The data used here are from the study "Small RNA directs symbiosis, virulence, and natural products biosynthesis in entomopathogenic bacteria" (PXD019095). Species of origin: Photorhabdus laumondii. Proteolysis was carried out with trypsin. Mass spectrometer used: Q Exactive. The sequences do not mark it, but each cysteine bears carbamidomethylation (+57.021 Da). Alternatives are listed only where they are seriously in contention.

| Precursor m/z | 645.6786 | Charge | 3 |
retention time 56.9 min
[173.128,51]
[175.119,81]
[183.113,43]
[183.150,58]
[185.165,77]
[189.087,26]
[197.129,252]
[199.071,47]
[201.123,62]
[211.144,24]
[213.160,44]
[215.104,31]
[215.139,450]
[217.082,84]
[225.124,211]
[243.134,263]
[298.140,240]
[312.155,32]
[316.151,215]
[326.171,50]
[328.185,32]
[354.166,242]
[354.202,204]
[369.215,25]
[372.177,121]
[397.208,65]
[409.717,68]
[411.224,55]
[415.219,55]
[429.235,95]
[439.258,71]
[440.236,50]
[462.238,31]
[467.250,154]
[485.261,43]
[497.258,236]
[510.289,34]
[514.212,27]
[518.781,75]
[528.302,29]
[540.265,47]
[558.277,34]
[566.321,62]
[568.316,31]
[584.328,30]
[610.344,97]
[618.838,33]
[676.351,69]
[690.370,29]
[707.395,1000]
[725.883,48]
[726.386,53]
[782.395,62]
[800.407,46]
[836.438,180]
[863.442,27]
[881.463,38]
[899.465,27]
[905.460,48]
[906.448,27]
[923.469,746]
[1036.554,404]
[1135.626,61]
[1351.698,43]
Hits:
* ELELVDTVISEPLGGAHR | very high
Calculated monoisotopic mass: 1934.0109 Da | Precursor mass error: +1.6 ppm | Explained intensity: 91% | Bonds covered: 14 of 17 | Protein's organism: Photorhabdus laumondii | Precursor neutral mass: 1934.014 Da | Residues the ladder does not order: E1-L2, G15-H17
Peaks accounted for:
175.119  y1
440.236  y4
497.258  y5
610.344  y6
707.395  y7
354.202  y7(2+)
836.438  y8
923.469  y9
462.238  y9(2+)
1036.554  y10
518.781  y10(2+)
1135.626  y11
568.316  y11(2+)
618.838  y12(2+)
1351.698  y13
676.351  y13(2+)
725.883  y14(2+)
243.134  b2
372.177  b3
485.261  b4
584.328  b5
800.407  b7
899.465  b8
690.370  y7-17
409.717  y8-18(2+)
905.460  y9-18
906.448  y9-17
225.124  b2-18
354.166  b3-18
467.250  b4-18
566.321  b5-18
782.395  b7-18
881.463  b8-18
215.139  a2
173.128  int. TV-28
183.113  int. TV-18
183.150  int. PL-28
185.165  int. LV-28
189.087  int. DT-28
199.071  int. DT-18
201.123  int. TV
211.144  int. PL
213.160  int. LV
215.104  int. VD
217.082  int. DT
298.140  int. VDT-18
316.151  int. VDT
328.185  int. LVD
397.208  int. EPLG
415.219  int. VDTV
429.235  int. LVDT
726.386  y14(2+) isotope